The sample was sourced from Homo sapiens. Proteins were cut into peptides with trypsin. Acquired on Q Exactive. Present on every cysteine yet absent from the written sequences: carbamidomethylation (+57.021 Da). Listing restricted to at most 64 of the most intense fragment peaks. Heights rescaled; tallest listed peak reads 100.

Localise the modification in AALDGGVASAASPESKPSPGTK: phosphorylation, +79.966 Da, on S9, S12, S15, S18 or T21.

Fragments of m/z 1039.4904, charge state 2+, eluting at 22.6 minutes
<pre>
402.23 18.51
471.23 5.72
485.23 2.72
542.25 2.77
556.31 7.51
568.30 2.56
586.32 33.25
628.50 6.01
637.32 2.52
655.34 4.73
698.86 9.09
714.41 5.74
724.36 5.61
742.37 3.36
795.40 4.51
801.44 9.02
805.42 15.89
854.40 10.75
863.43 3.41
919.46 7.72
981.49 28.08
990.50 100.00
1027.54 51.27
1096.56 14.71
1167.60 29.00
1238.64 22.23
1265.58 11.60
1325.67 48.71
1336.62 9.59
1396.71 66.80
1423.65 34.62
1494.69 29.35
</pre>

Placement on S12 fits b9 at 742.37, y12 at 1265.58 and y13 at 1336.62; placement on S9 does not. Looking at y8 at 801.44 and y10 at 1027.54, the match is with S12, not with S15. The site that agrees with y6 at 586.32, y8 at 801.44 and y10 at 1027.54 is S12 and not S18. The peptide is AALDGGVASAAS(+79.97)PESKPSPGTK; the site is S12.

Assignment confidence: 0.99
Peak identities:
402.23	y4
568.30	y6-H2O
586.32	y6
637.32	b8-H2O
655.34	b8
698.86	y15-H3PO4 2+
714.41	y7
724.36	b9-H2O
742.37	b9
795.40	b10-H2O
801.44	y8
805.42	y18-H3PO4 2+
854.40	y18 2+
919.46	y20-H3PO4 2+
990.50	p-H3PO4 2+
1027.54	y10
1096.56	y11-H3PO4
1167.60	y12-H3PO4
1238.64	y13-H3PO4
1265.58	y12
1325.67	y14-H3PO4
1336.62	y13
1396.71	y15-H3PO4
1423.65	y14
1494.69	y15